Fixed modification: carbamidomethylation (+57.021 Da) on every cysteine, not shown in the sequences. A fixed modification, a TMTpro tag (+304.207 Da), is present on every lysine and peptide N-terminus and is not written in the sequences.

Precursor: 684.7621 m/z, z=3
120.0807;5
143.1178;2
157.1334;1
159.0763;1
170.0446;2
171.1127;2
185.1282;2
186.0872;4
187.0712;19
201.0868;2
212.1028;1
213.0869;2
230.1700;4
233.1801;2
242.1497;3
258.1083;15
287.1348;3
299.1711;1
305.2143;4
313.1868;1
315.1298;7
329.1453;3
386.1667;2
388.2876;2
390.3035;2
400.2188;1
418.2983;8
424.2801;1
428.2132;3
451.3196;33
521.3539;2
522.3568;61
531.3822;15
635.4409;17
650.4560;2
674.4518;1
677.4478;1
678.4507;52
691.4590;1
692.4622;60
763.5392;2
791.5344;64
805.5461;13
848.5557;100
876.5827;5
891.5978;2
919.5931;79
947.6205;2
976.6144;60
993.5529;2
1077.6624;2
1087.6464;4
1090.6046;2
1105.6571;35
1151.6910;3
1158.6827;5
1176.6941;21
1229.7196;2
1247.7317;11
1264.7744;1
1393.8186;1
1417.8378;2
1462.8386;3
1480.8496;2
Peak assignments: 451.3196 y1, 522.3568 y2, 635.4409 y3, 692.4622 y4, 805.5461 y5, 876.5827 y6, 947.6205 y7, 418.2983 b1, 531.3822 b2, 678.4507 b3, 791.5344 b4, 848.5557 b5, 919.5931 b6, 976.6144 b7, 1105.6571 b8, 1176.6941 b9, 1247.7317 b10, 1417.8378 b12, 674.4518 y4-H2O, 1087.6464 b8-H2O, 1158.6827 b9-H2O, 1229.7196 b10-H2O, 390.3035 a1, 650.4560 a3, 763.5392 a4, 891.5978 a6, 1077.6624 a8, 143.1178 internal LG-CO, 157.1334 internal AL-CO, 159.0763 internal GE-CO, 171.1127 internal LG, 185.1282 internal AL, 186.0872 internal GAG, 187.0712 internal GE, 201.0868 internal EA, 242.1497 internal LGA, 258.1083 internal AGE, 299.1711 internal LGAG, 313.1868 internal AALG, 315.1298 internal GAGE, 329.1453 internal AGEA, 120.0807 Imm-F, 305.2143 cleaved tag
Candidate: ILFLGAGEAALGIAK
ID confidence: 0.99
Elemental formula: C84[13C]14H164N18[15N]4O24; Explained intensity: 95%; Cleavages seen: 14 of 14; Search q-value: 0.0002; Protein match: Malic enzyme (Me2, A0A0G2K502); Location: 321-335; Species: Rattus norvegicus; Neutral mass: 2051.264 Da; Stretches of unproven order: none

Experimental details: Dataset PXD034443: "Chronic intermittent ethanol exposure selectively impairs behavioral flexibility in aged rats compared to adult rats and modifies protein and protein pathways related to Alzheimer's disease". This sample is of Rattus norvegicus origin. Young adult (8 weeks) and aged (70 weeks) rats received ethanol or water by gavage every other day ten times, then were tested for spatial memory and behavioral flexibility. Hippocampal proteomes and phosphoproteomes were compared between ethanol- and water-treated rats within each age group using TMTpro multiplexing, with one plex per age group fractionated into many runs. Sample conditions: material: hippocampus; time: young adult (8 weeks old at start); tmt mix: ethanol gavage and water gavage rats; fraction: 24. Digestion: trypsin. MS/MS acquired on Q Exactive HF.